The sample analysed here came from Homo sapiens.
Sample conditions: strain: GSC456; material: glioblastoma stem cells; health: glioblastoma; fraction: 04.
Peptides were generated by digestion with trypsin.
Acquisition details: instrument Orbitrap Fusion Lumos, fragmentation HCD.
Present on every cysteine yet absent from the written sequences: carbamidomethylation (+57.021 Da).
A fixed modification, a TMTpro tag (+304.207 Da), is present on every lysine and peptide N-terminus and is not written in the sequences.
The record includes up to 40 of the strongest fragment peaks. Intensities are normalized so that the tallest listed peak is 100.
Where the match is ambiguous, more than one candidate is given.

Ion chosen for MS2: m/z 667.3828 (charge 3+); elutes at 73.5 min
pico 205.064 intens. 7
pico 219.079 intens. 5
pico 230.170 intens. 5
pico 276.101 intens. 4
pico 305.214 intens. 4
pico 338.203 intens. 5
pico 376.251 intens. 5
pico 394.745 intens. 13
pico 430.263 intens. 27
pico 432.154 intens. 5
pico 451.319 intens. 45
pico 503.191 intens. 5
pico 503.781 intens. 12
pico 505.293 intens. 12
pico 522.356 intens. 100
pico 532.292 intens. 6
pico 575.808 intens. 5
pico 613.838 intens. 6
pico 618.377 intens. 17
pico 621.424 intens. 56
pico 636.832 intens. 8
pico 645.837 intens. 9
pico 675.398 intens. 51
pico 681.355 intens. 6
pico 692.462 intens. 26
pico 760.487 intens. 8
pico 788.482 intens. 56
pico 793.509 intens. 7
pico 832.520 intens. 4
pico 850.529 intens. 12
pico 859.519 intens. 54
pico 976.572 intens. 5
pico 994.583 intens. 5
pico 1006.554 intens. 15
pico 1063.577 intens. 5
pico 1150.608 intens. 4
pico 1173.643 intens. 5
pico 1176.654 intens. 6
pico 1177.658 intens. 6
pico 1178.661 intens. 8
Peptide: AEIGIAM[+15.9949]GSGTAVAK (confidence 0.99)
Mods: oxidation on M7
Elemental formula: C74[13C]14H152N18[15N]4O27S
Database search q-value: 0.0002
Neutral mass: 1999.127 Da
What each peak is: y2 at 522.356, y3 at 621.424, b5 at 788.482, b6 at 859.519, b4 at 675.398, y1 at 451.319, y4 at 692.462, b3 at 618.377, b7 at 1006.554, b2 at 505.293, y6 at 850.529, a5 at 760.487, y5 at 793.509, M[+15.9949]G internal at 205.064, b8 at 1063.577, y8 at 994.583, b1 at 376.251, AM[+15.9949] internal at 219.079, y8-18 at 976.572, AM[+15.9949]G internal at 276.101, tag ion at 305.214, b9 at 1150.608, y6-18 at 832.520